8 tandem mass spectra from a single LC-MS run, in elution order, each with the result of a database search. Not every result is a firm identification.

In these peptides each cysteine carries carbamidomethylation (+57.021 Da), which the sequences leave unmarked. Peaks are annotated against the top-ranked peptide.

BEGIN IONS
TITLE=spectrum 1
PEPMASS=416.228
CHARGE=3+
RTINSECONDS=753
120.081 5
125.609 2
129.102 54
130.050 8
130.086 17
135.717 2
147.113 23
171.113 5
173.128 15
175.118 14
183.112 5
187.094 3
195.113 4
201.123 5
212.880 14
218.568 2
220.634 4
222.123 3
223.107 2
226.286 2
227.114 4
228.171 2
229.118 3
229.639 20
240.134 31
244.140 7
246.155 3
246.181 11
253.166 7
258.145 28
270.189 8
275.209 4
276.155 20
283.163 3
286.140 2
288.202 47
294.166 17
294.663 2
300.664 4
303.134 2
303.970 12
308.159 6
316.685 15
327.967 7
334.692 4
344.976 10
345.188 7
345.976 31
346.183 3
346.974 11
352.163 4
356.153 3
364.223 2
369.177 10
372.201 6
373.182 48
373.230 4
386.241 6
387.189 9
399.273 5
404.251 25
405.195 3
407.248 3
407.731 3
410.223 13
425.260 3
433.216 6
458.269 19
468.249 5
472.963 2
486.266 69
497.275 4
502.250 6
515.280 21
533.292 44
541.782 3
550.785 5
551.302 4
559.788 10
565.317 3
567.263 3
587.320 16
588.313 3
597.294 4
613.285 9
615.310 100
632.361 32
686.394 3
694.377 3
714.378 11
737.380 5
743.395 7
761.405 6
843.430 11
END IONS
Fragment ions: y1 at 147.113, y2 at 275.209, y3 at 404.251, y4 at 533.292, y5 at 632.361, y5++ at 316.685, y9++ at 559.788, b5 at 615.310, b5++ at 308.159, b6 at 714.378, b7 at 843.430, b9++ at 550.785, y1-H2O at 129.102, y1-NH3 at 130.086, y3-H2O at 386.241, y4-H2O at 515.280, y4-H2O++ at 258.145, b2-NH3 at 240.134, b3-NH3 at 369.177, b5-H2O at 597.294, b9-H2O++ at 541.782, a5 at 587.320, p-H2O+++ at 410.223, internal EEK at 387.189
Proposed peptide: KQEQTVEEKK - 99%
Share of listed intensity explained: 46% | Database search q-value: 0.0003 | Observed mass: 1245.662 Da

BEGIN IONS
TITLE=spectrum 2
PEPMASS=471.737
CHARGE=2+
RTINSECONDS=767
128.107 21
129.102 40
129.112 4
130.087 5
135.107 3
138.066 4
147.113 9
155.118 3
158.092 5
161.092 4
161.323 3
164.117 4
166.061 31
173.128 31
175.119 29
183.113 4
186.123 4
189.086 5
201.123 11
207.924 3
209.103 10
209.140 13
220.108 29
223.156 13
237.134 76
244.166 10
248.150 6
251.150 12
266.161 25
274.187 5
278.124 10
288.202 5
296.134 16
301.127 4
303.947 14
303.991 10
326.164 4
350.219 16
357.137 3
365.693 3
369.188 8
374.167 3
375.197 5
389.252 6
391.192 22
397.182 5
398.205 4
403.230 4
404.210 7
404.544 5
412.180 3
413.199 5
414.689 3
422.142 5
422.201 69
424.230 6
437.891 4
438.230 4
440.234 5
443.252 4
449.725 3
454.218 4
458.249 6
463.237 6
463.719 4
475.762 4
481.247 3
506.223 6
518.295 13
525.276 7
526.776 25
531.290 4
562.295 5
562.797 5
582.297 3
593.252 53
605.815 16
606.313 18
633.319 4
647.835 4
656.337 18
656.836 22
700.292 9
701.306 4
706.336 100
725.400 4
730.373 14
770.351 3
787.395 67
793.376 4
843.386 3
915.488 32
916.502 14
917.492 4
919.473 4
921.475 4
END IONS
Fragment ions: y1 at 175.119, y3 at 391.192, y4 at 506.223, y5 at 593.252, y6 at 706.336, y7++ at 422.201, b2 at 237.134, b3 at 350.219, y1-NH3 at 158.092, y3-NH3 at 374.167, y7-H2O++ at 413.199, a2 at 209.140, imm. R at 129.112
Proposed peptide: VHLSDSER - 99%
Share of listed intensity explained: 34% | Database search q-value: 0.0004 | Observed mass: 941.459 Da
Another precursor seems to contribute: VTSAHKGPDETLR, 3+, precursor 470.92. Ions: b2 at 201.123, y2 at 288.202, y3 at 389.252, y4 at 518.295, y5 at 633.319, y6 at 730.373, y7 at 787.395, y8 at 915.488

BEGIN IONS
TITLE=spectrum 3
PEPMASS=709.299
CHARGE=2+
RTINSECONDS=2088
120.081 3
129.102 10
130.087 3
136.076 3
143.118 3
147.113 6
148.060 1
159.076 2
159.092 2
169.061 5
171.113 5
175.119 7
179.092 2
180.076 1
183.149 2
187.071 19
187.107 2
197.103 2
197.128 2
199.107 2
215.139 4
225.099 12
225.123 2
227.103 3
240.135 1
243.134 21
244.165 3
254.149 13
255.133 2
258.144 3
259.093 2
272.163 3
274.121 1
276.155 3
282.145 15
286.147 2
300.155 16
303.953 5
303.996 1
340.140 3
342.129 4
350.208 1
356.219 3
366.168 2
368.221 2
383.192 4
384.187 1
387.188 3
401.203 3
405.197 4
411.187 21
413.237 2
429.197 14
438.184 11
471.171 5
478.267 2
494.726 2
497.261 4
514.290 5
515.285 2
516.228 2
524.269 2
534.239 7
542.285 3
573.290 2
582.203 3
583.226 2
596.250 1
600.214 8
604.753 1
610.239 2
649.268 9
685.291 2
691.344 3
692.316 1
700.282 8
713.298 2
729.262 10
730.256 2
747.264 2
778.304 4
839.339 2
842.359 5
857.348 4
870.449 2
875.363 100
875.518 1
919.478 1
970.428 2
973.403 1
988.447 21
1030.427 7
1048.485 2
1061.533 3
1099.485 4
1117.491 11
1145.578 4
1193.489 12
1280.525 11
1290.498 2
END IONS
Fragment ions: y1 at 175.119, y4 at 582.203, y6 at 842.359, y7 at 973.403, y8 at 1030.427, y9 at 1193.489, y10 at 1280.525, b2 at 225.099, a2 at 197.103, p-H2O++ at 700.282, imm. F at 120.081, imm. Y at 136.076
Proposed peptide: HSYGMLFCSCR - 90%
Share of listed intensity explained: 13% | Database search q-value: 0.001 | Observed mass: 1416.583 Da
Another precursor seems to contribute: EGLELPEDEEEK, 2+, precursor 708.83. Ions: y1 at 147.113, b2 at 187.071, y2 at 276.155, b3 at 300.155, y3 at 405.197, b4 at 429.197, y4 at 534.239, b5 at 542.285, y5 at 649.268, y6 at 778.304, y7 at 875.363, y8 at 988.447, y9 at 1117.491

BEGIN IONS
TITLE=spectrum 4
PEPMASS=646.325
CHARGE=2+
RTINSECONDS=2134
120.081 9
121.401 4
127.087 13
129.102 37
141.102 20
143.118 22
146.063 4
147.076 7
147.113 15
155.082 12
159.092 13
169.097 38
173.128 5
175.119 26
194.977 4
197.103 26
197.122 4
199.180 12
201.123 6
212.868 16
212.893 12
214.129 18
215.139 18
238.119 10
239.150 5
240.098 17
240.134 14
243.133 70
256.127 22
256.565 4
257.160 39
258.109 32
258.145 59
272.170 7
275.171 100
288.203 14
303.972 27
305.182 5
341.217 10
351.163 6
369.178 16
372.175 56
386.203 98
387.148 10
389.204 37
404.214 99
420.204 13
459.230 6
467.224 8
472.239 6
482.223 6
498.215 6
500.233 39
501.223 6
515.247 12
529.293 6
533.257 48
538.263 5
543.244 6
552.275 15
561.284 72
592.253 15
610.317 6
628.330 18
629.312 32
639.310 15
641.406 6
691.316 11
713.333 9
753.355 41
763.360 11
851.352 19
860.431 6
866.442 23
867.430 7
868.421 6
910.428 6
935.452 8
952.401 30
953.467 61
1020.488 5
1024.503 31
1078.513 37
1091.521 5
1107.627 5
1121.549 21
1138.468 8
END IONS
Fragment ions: y1 at 175.119, y2 at 272.170, y6 at 763.360, y7 at 910.428, y9 at 1078.513, b2 at 214.129, b5 at 529.293, b8 at 860.431, b9 at 1020.488, y4-H2O at 501.223, y8-H2O++ at 482.223, b2-NH3 at 197.103, imm. F at 120.081
Proposed peptide: GRPAFPFSCPR - 90%
Share of listed intensity explained: 9% | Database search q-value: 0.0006 | Observed mass: 1290.635 Da
Another precursor seems to contribute: GPWTCVGDMNR, 2+, precursor 646.78. Ions: b2 at 155.082, y3 at 420.204, y5 at 592.253, y6 at 691.316, y7 at 851.352, y8 at 952.401, y9 at 1138.468

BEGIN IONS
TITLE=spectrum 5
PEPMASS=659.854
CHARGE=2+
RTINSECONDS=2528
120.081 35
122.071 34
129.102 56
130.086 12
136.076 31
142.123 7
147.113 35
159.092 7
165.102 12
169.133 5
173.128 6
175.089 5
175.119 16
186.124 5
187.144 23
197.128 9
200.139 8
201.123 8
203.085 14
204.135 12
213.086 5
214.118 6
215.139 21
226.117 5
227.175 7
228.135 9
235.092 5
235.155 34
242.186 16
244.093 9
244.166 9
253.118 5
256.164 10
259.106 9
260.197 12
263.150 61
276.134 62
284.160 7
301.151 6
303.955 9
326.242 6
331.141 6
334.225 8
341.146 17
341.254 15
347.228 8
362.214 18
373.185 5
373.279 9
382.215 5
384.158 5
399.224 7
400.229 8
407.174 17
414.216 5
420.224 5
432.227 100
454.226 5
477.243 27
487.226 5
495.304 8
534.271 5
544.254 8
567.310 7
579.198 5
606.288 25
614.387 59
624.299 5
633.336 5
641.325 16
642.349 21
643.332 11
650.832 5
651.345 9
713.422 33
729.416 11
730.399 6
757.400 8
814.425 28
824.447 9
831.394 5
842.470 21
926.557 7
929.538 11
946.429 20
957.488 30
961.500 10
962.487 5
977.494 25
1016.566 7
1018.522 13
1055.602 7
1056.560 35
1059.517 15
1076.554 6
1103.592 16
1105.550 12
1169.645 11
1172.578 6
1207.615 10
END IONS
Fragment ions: y1 at 147.113, y2 at 260.197, y3 at 373.279, b2 at 228.135, b4 at 454.226, b8 at 946.429, b9 at 1059.517, b10 at 1172.578, y1-H2O at 129.102, y1-NH3 at 130.086, y2-H2O at 242.186, a2 at 200.139, p-H2O++ at 650.832, p-NH3++ at 651.345, imm. F at 120.081
Proposed peptide: QVEPESEFIIK - 55%; alternatively CLRDACLGIIK - 5%
Observed mass: 1317.693 Da
Another precursor seems to contribute: GGVSGFGVPPASMR, 2+, precursor 659.83. Ions: y1 at 175.119, b3 at 214.118, b4 at 301.151, y7 at 757.400, y8 at 814.425, y11 at 1105.550

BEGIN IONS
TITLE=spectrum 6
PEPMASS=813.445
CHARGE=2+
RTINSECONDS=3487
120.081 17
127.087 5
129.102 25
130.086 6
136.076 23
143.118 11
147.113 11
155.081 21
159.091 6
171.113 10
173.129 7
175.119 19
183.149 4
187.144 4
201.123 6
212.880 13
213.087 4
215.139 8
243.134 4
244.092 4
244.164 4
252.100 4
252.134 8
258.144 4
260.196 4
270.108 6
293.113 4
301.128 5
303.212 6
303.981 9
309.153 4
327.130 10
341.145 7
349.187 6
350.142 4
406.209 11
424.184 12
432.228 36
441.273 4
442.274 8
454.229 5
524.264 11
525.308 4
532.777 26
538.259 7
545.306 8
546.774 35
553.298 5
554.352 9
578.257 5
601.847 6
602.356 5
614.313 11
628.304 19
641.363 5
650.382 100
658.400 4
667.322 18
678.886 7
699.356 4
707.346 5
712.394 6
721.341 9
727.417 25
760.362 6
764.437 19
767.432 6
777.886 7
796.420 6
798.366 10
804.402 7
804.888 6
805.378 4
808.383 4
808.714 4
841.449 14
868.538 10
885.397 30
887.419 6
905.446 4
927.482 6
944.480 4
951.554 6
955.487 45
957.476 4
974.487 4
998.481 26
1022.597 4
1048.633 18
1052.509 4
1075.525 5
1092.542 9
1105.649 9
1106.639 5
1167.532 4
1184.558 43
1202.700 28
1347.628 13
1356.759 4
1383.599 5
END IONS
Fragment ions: y1 at 147.113, y4 at 432.228, y5 at 545.306, y6 at 658.400, y9 at 951.554, y10 at 1048.633, y11 at 1105.649, y12 at 1202.700, y12++ at 601.847, y13++ at 650.382, y14 at 1356.759, y14++ at 678.886, y15++ at 727.417, b3 at 270.108, b4 at 327.130, b5 at 424.184, b7 at 578.257, y1-H2O at 129.102, y1-NH3 at 130.086, y6-NH3 at 641.363, b3-H2O at 252.100, internal PGP at 252.134, internal GPPG at 309.153, internal PGPP at 349.187, internal PGPPG at 406.209
Proposed peptide: GDPGPPGPPPVILPGMK - 99%
Share of listed intensity explained: 33% | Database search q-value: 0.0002 | Observed mass: 1624.875 Da

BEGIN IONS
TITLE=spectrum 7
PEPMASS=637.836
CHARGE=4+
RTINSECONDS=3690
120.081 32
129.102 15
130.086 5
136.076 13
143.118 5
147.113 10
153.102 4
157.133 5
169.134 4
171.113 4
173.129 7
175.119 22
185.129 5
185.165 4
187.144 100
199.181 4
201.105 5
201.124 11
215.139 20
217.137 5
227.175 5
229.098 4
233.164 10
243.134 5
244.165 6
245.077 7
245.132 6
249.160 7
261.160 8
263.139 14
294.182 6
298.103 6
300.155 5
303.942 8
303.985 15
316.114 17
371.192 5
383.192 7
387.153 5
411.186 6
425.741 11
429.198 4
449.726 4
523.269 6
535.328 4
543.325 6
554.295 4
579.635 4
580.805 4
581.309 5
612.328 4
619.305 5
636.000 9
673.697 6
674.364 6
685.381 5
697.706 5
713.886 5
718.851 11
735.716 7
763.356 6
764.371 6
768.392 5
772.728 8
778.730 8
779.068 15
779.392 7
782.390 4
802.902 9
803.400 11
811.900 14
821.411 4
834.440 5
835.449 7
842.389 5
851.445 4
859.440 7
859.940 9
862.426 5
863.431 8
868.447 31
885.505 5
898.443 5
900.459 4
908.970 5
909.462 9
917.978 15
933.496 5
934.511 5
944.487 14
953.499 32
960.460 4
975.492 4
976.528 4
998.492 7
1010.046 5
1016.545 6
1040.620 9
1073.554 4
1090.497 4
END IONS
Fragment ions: y1 at 175.119, y6++ at 425.741, y9++ at 554.295, y12++ at 718.851, y13++ at 768.392, y14++ at 811.900, y15++ at 868.447, y16++ at 917.978, y16+++ at 612.328, y17++ at 953.499, y17+++ at 636.000, y18++ at 1010.046, y18+++ at 673.697, y20+++ at 735.716, y21+++ at 778.730, b2 at 215.139, y14-H2O++ at 802.902, y14-NH3++ at 803.400, y15-H2O++ at 859.440, y15-NH3++ at 859.940, y16-H2O++ at 908.970, y16-NH3++ at 909.462, y17-H2O++ at 944.487, a2 at 187.144, internal AV-CO at 143.118, internal AI-CO at 157.133, internal AV at 171.113, internal LS-CO at 173.129, internal AI at 185.129, internal LS at 201.124, internal IE at 243.134, internal ED at 245.077, internal EDA-H2O at 298.103, internal DAI at 300.155, internal EDA at 316.114, internal DAIA at 371.192, internal EAAD at 387.153, internal IEDA at 429.198, y21+++ iso1 at 779.068
Proposed peptide: TIEDAIAVLSVAEEAADRHPERR - 99%
Share of listed intensity explained: 55% | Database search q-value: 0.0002 | Observed mass: 2547.315 Da

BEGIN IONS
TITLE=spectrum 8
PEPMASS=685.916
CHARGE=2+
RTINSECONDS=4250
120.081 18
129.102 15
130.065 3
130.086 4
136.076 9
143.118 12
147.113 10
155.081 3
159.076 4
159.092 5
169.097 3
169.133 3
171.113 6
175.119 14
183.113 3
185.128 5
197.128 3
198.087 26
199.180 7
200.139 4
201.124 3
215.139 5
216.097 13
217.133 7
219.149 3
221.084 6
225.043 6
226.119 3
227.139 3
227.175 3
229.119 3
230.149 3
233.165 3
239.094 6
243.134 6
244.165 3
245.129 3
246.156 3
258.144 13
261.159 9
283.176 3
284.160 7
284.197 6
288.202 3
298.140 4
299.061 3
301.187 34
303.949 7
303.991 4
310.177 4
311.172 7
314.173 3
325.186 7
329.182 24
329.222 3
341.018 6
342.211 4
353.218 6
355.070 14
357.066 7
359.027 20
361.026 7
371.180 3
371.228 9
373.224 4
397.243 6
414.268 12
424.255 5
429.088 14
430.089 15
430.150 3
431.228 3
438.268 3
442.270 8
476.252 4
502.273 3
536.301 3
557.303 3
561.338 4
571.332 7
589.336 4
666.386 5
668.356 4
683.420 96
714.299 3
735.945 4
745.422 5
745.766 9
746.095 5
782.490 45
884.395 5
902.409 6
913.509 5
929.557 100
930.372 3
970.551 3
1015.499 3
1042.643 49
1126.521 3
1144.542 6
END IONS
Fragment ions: y1 at 175.119, y2 at 246.156, y6 at 683.420, y6++ at 342.211, y7 at 782.490, y8 at 929.557, y9 at 1042.643, b2 at 159.076, b3 at 216.097, b4 at 329.182, b5 at 442.270, b6 at 589.336, y6-NH3 at 666.386, b3-H2O at 198.087, b4-H2O at 311.172, b5-H2O at 424.255, a4 at 301.187, a6 at 561.338, internal GL-CO at 143.118, internal VP-CO at 169.133, internal GL at 171.113, internal LA at 185.128, internal VP at 197.128, internal LL-CO at 199.180, internal LL at 227.175, internal LF-CO at 233.165, internal SGL at 258.144, internal LF at 261.159, internal GLL at 284.197, internal PNI at 325.186, internal SGLL at 371.228, internal PNIL at 438.268, imm. F at 120.081
Proposed peptide: ASGLLFVPNILAR - 99%
Share of listed intensity explained: 61% | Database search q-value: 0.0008 | Observed mass: 1369.817 Da

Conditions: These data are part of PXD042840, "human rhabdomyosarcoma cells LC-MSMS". The origin of the sample is Homo sapiens. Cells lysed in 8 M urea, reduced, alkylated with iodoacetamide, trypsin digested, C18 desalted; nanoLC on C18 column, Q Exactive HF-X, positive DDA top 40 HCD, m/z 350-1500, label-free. The sample: strain: RD cell line; EV-A71 strain H; material: cells; medium: DMEM with 2% FBS; treatment: EV-A71 infection + Pien Tze Huang; dose: 20 µg/mL Pien Tze Huang; MOI 0.01; time: 24 h. Protein digestion was performed with trypsin. Note that fragmentation was by HCD.